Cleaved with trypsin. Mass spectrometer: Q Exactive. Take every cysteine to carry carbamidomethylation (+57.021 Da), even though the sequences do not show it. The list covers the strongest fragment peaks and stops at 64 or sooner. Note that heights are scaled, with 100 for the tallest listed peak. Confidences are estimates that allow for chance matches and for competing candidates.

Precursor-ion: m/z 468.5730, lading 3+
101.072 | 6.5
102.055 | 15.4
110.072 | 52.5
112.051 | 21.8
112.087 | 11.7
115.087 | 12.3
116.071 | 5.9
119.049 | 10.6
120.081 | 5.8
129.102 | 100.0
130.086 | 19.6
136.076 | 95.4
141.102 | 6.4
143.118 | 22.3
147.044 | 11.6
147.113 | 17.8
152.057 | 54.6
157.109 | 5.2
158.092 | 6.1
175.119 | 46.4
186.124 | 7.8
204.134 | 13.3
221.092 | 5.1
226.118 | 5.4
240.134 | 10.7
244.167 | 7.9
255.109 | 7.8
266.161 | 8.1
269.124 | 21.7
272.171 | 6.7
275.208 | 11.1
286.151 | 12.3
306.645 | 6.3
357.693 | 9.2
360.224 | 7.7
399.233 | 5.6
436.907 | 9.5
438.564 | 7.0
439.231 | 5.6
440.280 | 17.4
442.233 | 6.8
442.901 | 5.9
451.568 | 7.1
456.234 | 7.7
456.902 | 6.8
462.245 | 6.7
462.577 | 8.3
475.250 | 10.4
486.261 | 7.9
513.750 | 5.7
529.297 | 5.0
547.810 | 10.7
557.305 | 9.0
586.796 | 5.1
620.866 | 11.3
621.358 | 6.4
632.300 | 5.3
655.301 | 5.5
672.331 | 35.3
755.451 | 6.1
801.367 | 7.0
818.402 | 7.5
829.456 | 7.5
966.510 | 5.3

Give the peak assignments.
immonium E 102.055 | immonium R-NH3 112.087 | y1-H2O 129.102 | y1-NH3 130.086 | y1 147.113 | y2-H2O 186.124 | y2 204.134 | y7-H2O^2 357.693 | y4 360.224 | b3 399.233 | b8-H2O^2 456.234 | parent-H2O^3 462.577 | y5 475.250 | b4 486.261 | b9-H2O^2 513.750 | b5 557.305 | b6-NH3 655.301 | b6 672.331 | b7 801.367

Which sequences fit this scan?
RLESADEKDGVGK
Confidence: 0.95
Alternative assignments: none

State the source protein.
FRQ-interacting RNA helicase (frh, Q1K502), residues 812 to 824.

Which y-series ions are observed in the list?
y1, y2, y4 and y5.

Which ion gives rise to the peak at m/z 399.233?
The peak at m/z 399.233 is assigned to b3, which represents the first 3 residues (RLE), charge 1+.